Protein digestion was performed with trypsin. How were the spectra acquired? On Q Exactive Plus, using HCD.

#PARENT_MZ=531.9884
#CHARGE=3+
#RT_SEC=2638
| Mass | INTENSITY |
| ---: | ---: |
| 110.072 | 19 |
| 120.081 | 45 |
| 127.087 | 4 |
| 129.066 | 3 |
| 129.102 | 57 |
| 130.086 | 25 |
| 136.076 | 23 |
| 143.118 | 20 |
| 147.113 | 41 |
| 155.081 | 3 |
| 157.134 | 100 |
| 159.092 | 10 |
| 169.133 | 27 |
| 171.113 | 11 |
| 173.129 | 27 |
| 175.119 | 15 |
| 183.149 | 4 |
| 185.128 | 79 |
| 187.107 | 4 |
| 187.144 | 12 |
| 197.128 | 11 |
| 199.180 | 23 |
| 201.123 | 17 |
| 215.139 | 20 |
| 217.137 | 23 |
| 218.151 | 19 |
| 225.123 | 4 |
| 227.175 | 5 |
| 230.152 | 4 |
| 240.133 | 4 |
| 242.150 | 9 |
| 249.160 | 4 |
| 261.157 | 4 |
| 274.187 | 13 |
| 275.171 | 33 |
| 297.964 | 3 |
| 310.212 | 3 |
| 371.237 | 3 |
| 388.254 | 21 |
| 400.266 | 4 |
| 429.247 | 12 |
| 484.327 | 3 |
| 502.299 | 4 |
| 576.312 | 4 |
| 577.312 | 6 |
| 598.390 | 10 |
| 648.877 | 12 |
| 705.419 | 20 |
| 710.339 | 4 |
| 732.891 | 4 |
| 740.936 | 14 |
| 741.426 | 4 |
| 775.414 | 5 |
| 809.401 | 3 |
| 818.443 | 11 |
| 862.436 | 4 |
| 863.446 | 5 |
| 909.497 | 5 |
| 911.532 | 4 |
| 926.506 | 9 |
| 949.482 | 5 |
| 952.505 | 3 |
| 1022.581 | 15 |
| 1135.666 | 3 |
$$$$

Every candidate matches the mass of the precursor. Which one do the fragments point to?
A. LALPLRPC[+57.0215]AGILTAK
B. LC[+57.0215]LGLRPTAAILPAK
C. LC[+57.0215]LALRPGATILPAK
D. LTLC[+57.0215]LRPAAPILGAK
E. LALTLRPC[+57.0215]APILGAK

E fits best. Matched b and y ions: 6 for A, 3 for B, 3 for C, 7 for D and 10 for E.

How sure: secure
Fragment ions: 157.134 is a2, 185.128 is b2, 129.102 is y1-H2O, 147.113 is y1, 275.171 is y3, 130.086 is y1-NH3, 199.180 is int IL-CO, 388.254 is y4, 215.139 is int LT, 143.118 is int LG-CO, 705.419 is y13++, 218.151 is y2, 201.123 is y2-NH3, 740.936 is y14++, 648.877 is y12++, 187.144 is int LT-CO, 197.128 is int LT-H2O, 171.113 is int LG, 598.390 is y6, 242.150 is int LGA, 926.506 is y9, 227.175 is int IL, 129.066 is int GA, 371.237 is int TLR, 484.327 is int LTLR